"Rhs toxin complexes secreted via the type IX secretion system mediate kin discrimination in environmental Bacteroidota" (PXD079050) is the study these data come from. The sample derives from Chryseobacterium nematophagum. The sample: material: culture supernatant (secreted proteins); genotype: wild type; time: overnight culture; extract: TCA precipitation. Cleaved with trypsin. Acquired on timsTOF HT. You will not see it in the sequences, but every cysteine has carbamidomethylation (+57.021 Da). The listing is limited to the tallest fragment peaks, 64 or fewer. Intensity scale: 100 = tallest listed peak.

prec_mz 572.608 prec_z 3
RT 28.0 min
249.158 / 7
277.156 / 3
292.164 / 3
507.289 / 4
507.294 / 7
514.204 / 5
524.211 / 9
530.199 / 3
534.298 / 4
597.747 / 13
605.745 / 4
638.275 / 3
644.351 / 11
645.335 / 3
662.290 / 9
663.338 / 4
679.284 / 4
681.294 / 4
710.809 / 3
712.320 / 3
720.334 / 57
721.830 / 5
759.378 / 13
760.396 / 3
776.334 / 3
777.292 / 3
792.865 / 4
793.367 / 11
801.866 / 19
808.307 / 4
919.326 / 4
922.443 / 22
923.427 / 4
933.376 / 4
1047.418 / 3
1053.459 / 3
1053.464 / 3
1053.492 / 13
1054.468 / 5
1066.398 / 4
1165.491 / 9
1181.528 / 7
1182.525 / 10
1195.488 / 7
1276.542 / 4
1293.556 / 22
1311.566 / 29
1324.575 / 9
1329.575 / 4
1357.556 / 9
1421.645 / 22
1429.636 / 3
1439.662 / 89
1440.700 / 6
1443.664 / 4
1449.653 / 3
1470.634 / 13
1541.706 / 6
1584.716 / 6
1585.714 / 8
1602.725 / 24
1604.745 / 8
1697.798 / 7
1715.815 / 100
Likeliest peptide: LYKQ[+0.9840]EMYDHNFVK - high
Modified residues: deamidation on Q4
Theoretical neutral mass: 1714.8025 Da
Taxon: Chryseobacterium nematophagum
Residues the ladder does not order: V12-K13
Assigned peaks:
507.294,y4
644.351,y5
759.378,y6
922.443,y7
1053.492,y8
1182.525,y9
1311.566,y10
1439.662,y11
720.334,y11++
1602.725,y12
801.866,y12++
277.156,b2
534.298,b4
663.338,b5
662.290,b10++
1470.634,b11
1165.491,y9-NH3
1293.556,y10-H2O
1421.645,y11-H2O
1584.716,y12-H2O
792.865,y12-H2O++
249.158,a2
1715.815,precursor
292.164,int. YK
514.204,int. DHNF
530.199,int. YDHN
1585.714,y12-H2O M+1